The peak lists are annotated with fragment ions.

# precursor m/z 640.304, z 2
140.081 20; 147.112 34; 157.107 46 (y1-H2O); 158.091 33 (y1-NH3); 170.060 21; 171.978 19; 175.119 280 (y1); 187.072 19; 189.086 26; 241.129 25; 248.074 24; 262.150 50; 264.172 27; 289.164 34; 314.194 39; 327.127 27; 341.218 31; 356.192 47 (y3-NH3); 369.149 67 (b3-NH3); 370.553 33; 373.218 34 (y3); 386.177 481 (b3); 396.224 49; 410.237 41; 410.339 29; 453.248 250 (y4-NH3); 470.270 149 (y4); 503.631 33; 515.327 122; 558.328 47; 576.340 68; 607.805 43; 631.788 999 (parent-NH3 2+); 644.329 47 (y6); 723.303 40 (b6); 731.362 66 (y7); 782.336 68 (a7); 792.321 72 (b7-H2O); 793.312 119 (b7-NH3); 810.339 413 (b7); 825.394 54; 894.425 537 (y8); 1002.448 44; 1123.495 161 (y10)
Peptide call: RNDYSSSPPTR
Probability: 0.99
Modifications: none
Chemical formula: C52H82N18O20
Cleavages seen: 8 of 10
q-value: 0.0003

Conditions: Source species: Arabidopsis thaliana. Protease for the digest: trypsin.